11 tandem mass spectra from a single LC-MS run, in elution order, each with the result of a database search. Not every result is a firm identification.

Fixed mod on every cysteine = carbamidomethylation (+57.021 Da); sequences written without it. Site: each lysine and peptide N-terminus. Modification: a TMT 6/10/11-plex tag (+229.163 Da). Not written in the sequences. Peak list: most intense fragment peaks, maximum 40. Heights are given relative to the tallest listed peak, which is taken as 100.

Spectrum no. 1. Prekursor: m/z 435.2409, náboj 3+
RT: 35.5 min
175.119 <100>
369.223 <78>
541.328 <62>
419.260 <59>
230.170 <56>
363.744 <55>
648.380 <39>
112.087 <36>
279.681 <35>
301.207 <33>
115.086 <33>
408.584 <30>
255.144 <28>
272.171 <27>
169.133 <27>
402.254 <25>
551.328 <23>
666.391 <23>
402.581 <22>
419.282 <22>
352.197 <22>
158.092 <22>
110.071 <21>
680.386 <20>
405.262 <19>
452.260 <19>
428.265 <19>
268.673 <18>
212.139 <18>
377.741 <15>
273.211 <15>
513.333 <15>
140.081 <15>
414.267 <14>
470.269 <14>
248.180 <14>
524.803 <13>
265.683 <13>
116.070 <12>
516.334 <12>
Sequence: ATRPVT[Phospho]PPR
ID confidence: almost certain, 99%
Labelled peaks: 112.09 -> imm(R-NH3); 158.09 -> y1-NH3; 175.12 -> y1; 230.17 -> tag ion; 255.14 -> y2-NH3; 272.17 -> y2; 273.21 -> a1; 279.68 -> b3++; 301.21 -> b1; 352.20 -> y3-NH3; 369.22 -> y3; 377.74 -> b5++; 402.25 -> b2; 402.58 -> precursor-H3PO4+++; 419.26 -> b6-H3PO4++; 452.26 -> y4-H3PO4; 541.33 -> b3-NH3; 551.33 -> y5-H3PO4; 648.38 -> y6-H3PO4

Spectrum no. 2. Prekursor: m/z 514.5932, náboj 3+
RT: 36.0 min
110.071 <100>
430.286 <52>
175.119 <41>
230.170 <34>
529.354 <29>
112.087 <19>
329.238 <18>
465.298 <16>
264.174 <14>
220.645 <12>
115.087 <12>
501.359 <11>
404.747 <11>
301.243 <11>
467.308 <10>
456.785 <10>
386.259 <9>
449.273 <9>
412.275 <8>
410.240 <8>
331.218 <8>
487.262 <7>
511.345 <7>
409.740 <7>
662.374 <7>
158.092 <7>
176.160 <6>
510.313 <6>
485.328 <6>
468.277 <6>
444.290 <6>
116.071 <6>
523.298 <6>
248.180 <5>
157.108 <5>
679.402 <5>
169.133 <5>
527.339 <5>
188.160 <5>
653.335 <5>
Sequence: VTVHS[Phospho]T[Phospho]PVRR at M+1
ID confidence: about even, 45%
Alternatives: VT[Phospho]VHST[Phospho]PVRR at M+1 (about even, 45%); VT[Phospho]VHS[Phospho]TPVRR at M+1 (less likely, 10%)
Labelled peaks under the best match: 110.07 -> imm(H); 112.09 -> imm(R-NH3); 157.11 -> y1-H2O; 158.09 -> y1-NH3; 175.12 -> y1; 230.17 -> tag ion; 264.17 -> y4++; 301.24 -> a1; 329.24 -> b1; 331.22 -> y2; 412.28 -> b2-H2O; 430.29 -> b2; 501.36 -> a3; 510.31 -> y4-NH3; 511.35 -> b3-H2O; 527.34 -> y4; 529.35 -> b3

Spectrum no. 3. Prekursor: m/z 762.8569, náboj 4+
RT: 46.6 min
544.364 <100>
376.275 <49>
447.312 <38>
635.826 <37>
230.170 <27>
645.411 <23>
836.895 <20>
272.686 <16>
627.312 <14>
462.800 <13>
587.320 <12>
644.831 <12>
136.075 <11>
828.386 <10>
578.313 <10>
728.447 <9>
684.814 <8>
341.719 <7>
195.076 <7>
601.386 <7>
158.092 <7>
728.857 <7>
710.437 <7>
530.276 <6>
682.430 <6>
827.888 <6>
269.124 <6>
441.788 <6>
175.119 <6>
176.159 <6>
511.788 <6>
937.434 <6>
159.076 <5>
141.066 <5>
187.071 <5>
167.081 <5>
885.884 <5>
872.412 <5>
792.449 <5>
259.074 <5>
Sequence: RRAS[Phospho]WASEN[Deamidated]GETDAEGTQM[Oxidation]TPAK
ID confidence: highly likely, 90%
Labelled peaks: 141.07 -> internal AS-H2O; 159.08 -> internal AS; 187.07 -> internal GE; 230.17 -> tag ion; 272.69 -> y3++; 341.72 -> b4-H3PO4++; 376.28 -> y1; 447.31 -> y2; 544.36 -> y3; 578.31 -> b8-H3PO4++; 635.83 -> b9-H3PO4++; 645.41 -> y4; 682.43 -> b4-H3PO4; 684.81 -> b9++; 728.45 -> y5-CH4SO; 728.86 -> b11-H3PO4++; 792.45 -> y5; 836.90 -> b13-H3PO4++; 872.41 -> b14-H3PO4++; 885.88 -> b13++

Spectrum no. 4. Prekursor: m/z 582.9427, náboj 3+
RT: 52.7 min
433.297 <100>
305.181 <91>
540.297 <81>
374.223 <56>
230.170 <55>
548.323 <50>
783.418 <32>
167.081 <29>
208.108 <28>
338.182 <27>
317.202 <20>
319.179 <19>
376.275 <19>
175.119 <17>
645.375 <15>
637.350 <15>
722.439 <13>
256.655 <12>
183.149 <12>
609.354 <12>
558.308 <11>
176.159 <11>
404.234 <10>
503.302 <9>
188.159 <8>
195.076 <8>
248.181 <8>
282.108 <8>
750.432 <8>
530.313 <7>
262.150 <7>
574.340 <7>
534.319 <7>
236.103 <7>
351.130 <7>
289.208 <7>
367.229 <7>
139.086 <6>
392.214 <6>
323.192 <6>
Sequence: SGPSPLS[Phospho]S[Phospho]PN[Deamidated]GK
ID confidence: more likely than not, 70%
Labelled peaks: 230.17 -> tag ion; 289.21 -> a1; 317.20 -> b1; 323.19 -> y4++; 374.22 -> b2; 376.28 -> y1; 433.30 -> y2; 530.31 -> y3-H2O; 540.30 -> b4-H2O; 548.32 -> y3; 558.31 -> b4; 637.35 -> b5-H2O; 645.38 -> y4; 750.43 -> b6-H2O

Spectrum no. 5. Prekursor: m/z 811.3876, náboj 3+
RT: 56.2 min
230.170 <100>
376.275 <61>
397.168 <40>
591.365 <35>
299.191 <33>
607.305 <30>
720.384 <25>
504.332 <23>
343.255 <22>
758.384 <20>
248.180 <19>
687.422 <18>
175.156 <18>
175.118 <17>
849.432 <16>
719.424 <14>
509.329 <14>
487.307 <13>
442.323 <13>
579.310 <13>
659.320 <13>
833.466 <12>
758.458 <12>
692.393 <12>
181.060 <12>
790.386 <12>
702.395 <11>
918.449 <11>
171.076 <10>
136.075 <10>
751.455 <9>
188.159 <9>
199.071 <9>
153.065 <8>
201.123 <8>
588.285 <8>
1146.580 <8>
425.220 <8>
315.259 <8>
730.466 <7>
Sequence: S[Phospho]PLIESTANM[Oxidation]DNNQSQK at M+1
ID confidence: about even, 55%
Alternatives: S[Phospho]PLIESTAN[Deamidated]M[Oxidation]DNNQSQK (less likely, 20%); S[Phospho]PLIESTANM[Oxidation]DN[Deamidated]NQSQK (less likely, 20%)
Labelled peaks under the best match: 230.17 -> tag ion; 376.28 -> y1; 397.17 -> b1; 487.31 -> y2-NH3; 504.33 -> y2; 509.33 -> b3-H3PO4; 579.31 -> a3; 591.37 -> y3; 607.31 -> b3; 692.39 -> a4; 702.40 -> y4-NH3; 719.42 -> y4; 720.38 -> b4; 751.46 -> b5-H3PO4; 833.47 -> y5; 849.43 -> b5; 918.45 -> b6-H2O

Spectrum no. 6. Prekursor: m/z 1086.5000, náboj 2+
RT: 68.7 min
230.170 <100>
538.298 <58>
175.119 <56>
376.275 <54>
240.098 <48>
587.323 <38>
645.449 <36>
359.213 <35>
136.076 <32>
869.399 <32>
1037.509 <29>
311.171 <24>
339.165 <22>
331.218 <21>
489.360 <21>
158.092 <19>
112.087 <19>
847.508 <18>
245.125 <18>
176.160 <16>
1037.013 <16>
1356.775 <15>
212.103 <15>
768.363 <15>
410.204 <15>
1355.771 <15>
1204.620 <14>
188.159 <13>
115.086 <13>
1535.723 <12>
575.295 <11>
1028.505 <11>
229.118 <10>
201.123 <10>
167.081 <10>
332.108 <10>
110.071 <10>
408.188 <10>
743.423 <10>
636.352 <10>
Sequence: ELDRYS[Phospho]LDSEDLYSR at M+2
ID confidence: more likely than not, 75%
Alternatives: ELDRY[Phospho]SLDSEDLYSR at M+2 (less likely, 10%)
Labelled peaks under the best match: 112.09 -> imm(R-NH3); 136.08 -> imm(Y); 158.09 -> y1-NH3; 175.12 -> y1; 230.17 -> tag ion; 245.13 -> y2-NH3; 331.22 -> a1; 332.11 -> internal DSE; 359.21 -> b1; 408.19 -> y3-NH3; 538.30 -> y4; 587.32 -> b3; 743.42 -> b4; 869.40 -> y7

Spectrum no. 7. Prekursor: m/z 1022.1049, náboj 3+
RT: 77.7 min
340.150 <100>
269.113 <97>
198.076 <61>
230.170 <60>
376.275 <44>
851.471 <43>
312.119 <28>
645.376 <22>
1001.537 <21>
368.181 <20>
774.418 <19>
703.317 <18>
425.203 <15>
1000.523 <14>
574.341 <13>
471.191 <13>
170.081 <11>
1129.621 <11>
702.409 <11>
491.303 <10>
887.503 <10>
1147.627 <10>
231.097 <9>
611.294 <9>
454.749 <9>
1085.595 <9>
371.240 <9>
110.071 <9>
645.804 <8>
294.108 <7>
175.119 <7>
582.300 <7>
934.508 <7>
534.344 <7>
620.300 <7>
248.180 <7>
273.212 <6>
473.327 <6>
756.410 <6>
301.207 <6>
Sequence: ASSARHS[Phospho]SEDS[Phospho]DITS[Phospho]LIEAM[Oxidation]DK
ID confidence: less likely, 25%
Alternatives: ASSARHS[Phospho]SEDS[Phospho]DIT[Phospho]SLIEAM[Oxidation]DK (less likely, 25%); ASSARHS[Phospho]SEDSDIT[Phospho]S[Phospho]LIEAM[Oxidation]DK (less likely, 15%)
Labelled peaks under the best match: 110.07 -> imm(H); 230.17 -> tag ion; 273.21 -> a1; 301.21 -> b1; 376.28 -> y1; 454.75 -> b7-H3PO4++; 491.30 -> y2; 574.34 -> y3-CH4SO; 620.30 -> b10-H3PO4++; 645.38 -> y4-CH4SO; 702.41 -> b5; 774.42 -> y5-CH4SO; 887.50 -> y6-CH4SO

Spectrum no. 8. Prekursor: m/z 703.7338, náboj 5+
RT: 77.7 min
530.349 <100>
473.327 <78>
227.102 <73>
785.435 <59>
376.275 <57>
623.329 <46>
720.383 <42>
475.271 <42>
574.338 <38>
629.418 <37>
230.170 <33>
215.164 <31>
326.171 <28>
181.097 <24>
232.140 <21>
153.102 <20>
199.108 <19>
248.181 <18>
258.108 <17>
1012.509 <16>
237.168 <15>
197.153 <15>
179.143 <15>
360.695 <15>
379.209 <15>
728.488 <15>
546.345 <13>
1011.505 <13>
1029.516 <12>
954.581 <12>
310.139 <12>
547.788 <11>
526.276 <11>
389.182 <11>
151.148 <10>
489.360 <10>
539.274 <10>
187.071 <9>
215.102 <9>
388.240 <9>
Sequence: TGSVQT[Phospho]PPDLES[Phospho]SEEVDAAEGAPEVVGPK at M+1
ID confidence: about even, 45%
Alternatives: TGSVQT[Phospho]PPDLESS[Phospho]EEVDAAEGAPEVVGPK at M+1 (about even, 40%)
Labelled peaks under the best match: 187.07 -> internal DA; 199.11 -> internal PE-CO; 215.10 -> internal VD; 227.10 -> internal PE; 230.17 -> tag ion; 237.17 -> y2++; 258.11 -> internal DAA; 310.14 -> internal PPD; 326.17 -> internal PDL; 376.28 -> y1; 388.24 -> b2; 473.33 -> y2; 475.27 -> b3; 530.35 -> y3; 546.35 -> a4; 574.34 -> b4; 629.42 -> y4; 728.49 -> y5; 785.44 -> b6-H3PO4; 954.58 -> y7

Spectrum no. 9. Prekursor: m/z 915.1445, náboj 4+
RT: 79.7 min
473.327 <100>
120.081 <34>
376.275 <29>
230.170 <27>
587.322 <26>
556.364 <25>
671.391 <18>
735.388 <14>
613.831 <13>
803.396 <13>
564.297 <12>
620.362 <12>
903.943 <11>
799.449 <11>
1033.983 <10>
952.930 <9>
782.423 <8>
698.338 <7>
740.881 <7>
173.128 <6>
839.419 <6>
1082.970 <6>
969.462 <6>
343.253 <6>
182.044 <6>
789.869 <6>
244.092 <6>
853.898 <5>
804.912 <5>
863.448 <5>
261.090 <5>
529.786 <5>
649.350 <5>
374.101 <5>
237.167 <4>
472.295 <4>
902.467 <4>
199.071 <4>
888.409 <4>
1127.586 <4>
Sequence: LEDSEVRS[Phospho]VAS[Phospho]NQSEMEFSS[Phospho]LQDM[Oxidation]PK
ID confidence: less likely, 35%
Alternatives: LEDSEVRS[Phospho]VAS[Phospho]NQSEMEFS[Phospho]SLQDM[Oxidation]PK (less likely, 35%); LEDSEVRS[Phospho]VAS[Phospho]NQS[Phospho]EMEFSSLQDM[Oxidation]PK (less likely, 25%)
Labelled peaks under the best match: 120.08 -> imm(F); 230.17 -> tag ion; 237.17 -> y2++; 244.09 -> internal QD; 261.09 -> internal EM; 343.25 -> b1; 376.28 -> y1; 472.30 -> b2; 473.33 -> y2; 529.79 -> b7++; 556.36 -> y3-CH4SO; 564.30 -> b8-H3PO4++; 587.32 -> b3; 613.83 -> b9-H3PO4++; 620.36 -> y3; 649.35 -> b10-H3PO4++; 671.39 -> y4-CH4SO; 698.34 -> b10++; 735.39 -> y4; 789.87 -> b12-H3PO4++; 799.45 -> y5-CH4SO; 803.40 -> b5; 853.90 -> b13-H3PO4++; 863.45 -> y5; 902.47 -> b6; 1127.59 -> b8-H3PO4

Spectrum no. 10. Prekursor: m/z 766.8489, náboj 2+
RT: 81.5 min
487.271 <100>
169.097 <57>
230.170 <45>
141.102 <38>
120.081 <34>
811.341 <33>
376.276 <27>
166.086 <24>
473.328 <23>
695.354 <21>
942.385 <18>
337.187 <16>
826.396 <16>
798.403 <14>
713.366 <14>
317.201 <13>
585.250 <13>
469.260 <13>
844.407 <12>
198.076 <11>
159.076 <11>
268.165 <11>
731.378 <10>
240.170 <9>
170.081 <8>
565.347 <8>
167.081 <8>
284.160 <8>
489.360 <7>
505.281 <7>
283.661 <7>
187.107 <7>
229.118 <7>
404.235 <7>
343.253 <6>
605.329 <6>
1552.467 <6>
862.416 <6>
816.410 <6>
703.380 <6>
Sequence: SST[Phospho]PEMPAVSAF
ID confidence: almost certain, 98%
Labelled peaks: 120.08 -> imm(F); 166.09 -> y1; 230.17 -> tag ion; 268.17 -> internal PAV; 317.20 -> b1; 404.24 -> b2; 487.27 -> b3-H3PO4; 585.25 -> b3; 713.37 -> b5-H3PO4; 811.34 -> b5; 844.41 -> b6-H3PO4; 942.39 -> b6

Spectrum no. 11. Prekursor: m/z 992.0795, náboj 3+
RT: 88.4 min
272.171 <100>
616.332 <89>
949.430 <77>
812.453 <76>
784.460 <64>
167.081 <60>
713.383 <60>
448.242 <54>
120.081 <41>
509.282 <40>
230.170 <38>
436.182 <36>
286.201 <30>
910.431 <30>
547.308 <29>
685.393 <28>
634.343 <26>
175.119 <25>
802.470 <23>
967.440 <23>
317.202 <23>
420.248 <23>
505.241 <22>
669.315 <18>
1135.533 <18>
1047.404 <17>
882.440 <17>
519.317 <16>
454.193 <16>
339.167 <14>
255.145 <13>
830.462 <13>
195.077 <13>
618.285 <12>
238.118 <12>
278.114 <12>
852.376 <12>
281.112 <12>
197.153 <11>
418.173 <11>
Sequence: SMVS[Phospho]PVPS[Phospho]PTGTIS[Phospho]VPNSCPAS[Phospho]PR
ID confidence: less likely, 35%
Alternatives: SMVSPVPS[Phospho]PTGT[Phospho]IS[Phospho]VPNSCPAS[Phospho]PR (less likely, 10%); SMVSPVPS[Phospho]PT[Phospho]GTIS[Phospho]VPNSCPAS[Phospho]PR (less likely, 10%); SMVS[Phospho]PVPS[Phospho]PTGT[Phospho]ISVPNSCPAS[Phospho]PR (less likely, 5%)
Labelled peaks under the best match: 175.12 -> y1; 230.17 -> tag ion; 255.15 -> y2-NH3; 272.17 -> y2; 317.20 -> b1; 420.25 -> a2; 448.24 -> b2; 509.28 -> y5-H3PO4; 519.32 -> a3; 547.31 -> b3; 616.33 -> b4-H3PO4; 669.32 -> y6-H3PO4; 713.38 -> b5-H3PO4; 812.45 -> b6-H3PO4; 882.44 -> a6; 910.43 -> b6; 967.44 -> y9-H3PO4; 1047.40 -> y9-H2O

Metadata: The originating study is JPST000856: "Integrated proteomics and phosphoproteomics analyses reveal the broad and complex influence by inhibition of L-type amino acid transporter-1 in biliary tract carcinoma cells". Taxonomy: Homo sapiens. Recorded for this sample: strain: KKU-100; material: biliary tract cancer cells; extract: IMAC phosphopeptide enrichment. The proteins underwent trypsin digestion. Measured on Q Exactive.